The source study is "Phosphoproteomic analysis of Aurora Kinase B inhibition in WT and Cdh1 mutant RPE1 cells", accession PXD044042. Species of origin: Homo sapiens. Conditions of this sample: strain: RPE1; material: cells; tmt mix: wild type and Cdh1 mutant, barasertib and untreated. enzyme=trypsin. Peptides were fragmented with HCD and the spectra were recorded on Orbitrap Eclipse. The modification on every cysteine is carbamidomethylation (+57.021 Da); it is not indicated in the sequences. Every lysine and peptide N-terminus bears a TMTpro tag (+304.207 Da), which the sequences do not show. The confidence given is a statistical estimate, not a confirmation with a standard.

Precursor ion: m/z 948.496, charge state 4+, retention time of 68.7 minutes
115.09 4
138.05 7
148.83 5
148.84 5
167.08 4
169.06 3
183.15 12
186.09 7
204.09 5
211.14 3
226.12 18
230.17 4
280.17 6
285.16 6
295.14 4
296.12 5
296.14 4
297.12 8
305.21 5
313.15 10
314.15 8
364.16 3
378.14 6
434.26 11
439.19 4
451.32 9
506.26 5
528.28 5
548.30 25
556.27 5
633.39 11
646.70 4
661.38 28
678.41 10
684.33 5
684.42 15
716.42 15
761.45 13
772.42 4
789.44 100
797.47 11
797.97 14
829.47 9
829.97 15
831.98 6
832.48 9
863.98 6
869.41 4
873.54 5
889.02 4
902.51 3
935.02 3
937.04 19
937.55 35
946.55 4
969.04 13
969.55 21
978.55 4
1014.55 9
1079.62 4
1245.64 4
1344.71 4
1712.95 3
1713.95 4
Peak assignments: 789.44 = b4, 661.38 = b3, 548.30 = b2, 969.55 = y14-H3PO4 2+ isotope, 226.12 = internal QP, 829.97 = y11 2+ isotope, 716.42 = y9 2+, 684.42 = y9-CH4SO 2+, 797.97 = y11-CH4SO 2+ isotope, 969.04 = y14-H3PO4 2+, 761.45 = a4, 183.15 = internal PI-CO, 434.26 = b1, 633.39 = a3, 797.47 = y11-CH4SO 2+, 313.15 = internal PQS, 829.47 = y11 2+, 451.32 = y1, 1014.55 = b6, 314.15 = internal QGQ, 186.09 = internal QG, 378.14 = internal PIS(ph), 863.98 = y12-H3PO4 2+, 285.16 = internal GVQ, 556.27 = internal PQSSGV, 873.54 = y5-CH4SO, 305.21 = whole tag, 295.14 = internal PQS-H2O, 772.42 = b4-NH3, 1344.71 = b10, 1245.64 = b9, 211.14 = internal PI
Suggested sequence: ENLQPQSSGVQGQVPIS(ph)PEPLQRPEM(ox)LK (probable, 90%)
Mods: phosphorylation on S17 and oxidation on M26 | Theoretical neutral mass: 3789.9622 Da | Intensity explained: 68% | Bonds covered: 10 of 27 | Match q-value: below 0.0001 | Protein match: CUE domain-containing protein 2 (CUEDC2, Q9H467) | Measured neutral mass: 3789.955 Da | Stretches of unproven order: P5-Q6, S7-G9, Q11-S17, P18-E19, P20-L27